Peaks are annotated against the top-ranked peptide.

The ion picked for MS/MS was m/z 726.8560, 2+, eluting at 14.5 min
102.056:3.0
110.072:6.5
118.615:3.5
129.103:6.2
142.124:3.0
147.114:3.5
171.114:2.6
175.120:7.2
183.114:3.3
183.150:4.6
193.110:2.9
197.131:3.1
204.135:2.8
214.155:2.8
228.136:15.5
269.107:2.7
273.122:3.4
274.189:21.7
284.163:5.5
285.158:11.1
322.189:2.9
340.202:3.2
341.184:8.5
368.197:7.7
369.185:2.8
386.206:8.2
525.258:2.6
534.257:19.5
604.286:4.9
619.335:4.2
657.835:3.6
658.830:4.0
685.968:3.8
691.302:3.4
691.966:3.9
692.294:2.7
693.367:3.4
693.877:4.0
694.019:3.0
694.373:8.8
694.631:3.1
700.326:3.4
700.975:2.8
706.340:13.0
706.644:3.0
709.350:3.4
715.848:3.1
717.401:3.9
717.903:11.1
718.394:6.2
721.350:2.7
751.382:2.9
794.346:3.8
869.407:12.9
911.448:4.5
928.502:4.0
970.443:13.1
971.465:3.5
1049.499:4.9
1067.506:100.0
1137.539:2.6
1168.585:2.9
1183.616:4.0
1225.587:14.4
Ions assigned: {"y1": 175.12, "y2": 274.19, "y6": 706.34, "y7": 869.41, "y8": 970.44, "y9": 1067.51, "y9(2+)": 534.26, "y11": 1225.59, "b2": 228.14, "b3": 285.16, "b4": 386.21, "y9-H2O": 1049.50, "y9-H2O(2+)": 525.26, "y11-H2O(2+)": 604.29, "b4-H2O": 368.20, "int NGT": 273.12}
Match: LNGTPTYTTDDVR
ID confidence: high, 99%
Other contenders: nothing close
Modified residues: none; Formula: C61H97N17O24; Mass error: +5.6 ppm; Matched intensity: 58%; From protein: Antitoxin (DEACI_2872, A0A8S0W8Y7); Taxon: Acididesulfobacillus acetoxydans; Measured neutral mass: 1451.697 Da

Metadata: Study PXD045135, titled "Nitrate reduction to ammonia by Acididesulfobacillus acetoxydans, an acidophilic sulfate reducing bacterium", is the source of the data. Species of origin: Acididesulfobacillus acetoxydans. Cleaved with trypsin. Acquisition details: instrument Orbitrap Exploris 480, fragmentation HCD.